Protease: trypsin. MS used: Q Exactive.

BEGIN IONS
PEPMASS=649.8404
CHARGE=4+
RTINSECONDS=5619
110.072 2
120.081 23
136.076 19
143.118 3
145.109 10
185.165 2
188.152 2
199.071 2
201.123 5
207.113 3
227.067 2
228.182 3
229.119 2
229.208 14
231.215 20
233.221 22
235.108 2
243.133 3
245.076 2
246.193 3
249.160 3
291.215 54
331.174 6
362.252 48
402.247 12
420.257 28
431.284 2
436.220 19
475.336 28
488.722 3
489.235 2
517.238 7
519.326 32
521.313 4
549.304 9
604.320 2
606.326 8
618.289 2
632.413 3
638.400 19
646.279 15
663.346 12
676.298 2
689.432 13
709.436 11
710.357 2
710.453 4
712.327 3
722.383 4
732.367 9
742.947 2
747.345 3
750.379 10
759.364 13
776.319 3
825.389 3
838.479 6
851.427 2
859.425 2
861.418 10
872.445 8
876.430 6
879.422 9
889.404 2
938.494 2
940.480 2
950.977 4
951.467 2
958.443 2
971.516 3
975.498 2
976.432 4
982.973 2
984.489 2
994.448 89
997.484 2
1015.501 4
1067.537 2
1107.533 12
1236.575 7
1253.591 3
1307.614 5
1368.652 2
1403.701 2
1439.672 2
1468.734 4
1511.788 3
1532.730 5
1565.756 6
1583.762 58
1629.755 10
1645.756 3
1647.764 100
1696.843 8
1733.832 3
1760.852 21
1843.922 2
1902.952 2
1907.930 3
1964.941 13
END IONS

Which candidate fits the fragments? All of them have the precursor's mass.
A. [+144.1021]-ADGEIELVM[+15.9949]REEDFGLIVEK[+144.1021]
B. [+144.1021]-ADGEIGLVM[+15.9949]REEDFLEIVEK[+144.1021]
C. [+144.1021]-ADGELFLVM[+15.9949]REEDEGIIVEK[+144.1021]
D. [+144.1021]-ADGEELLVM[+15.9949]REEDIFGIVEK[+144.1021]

D ([+144.1021]-ADGEELLVM[+15.9949]REEDIFGIVEK[+144.1021]). b and y ions matched: 14 for A, 8 for B, 8 for C and 18 for D.

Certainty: very high, 99%
Fragment ions: 291.22 (y(1) +K[+144.1021]); 420.26 (y(2) +E); 519.33 (y(3) +V); 632.41 (y(4) +I); 689.43 (y(5) +G); 331.17 (b(2) +[+144.1021]-AD); 517.24 (b(4) +GE); 646.28 (b(5) +E); 759.36 (b(6) +L); 872.45 (b(7) +L); 971.52 (b(8) +V); 1403.70 (b(11) +M[+15.9949]RE); 1532.73 (b(12) +E); 1647.76 (b(13) +D); 1760.85 (b(14) +I); 1907.93 (b(15) +F); 1964.94 (b(16) +G); 982.97 (b(16)^2); 402.25 (y(2)-18); 1468.73 (b(12)-64); 1583.76 (b(13)-64); 1629.76 (b(13)-18); 1696.84 (b(14)-64); 1843.92 (b(15)-64); 188.15 (a(1)); 618.29 (a(5)); 120.08 (imm F); 145.11 (tag ion)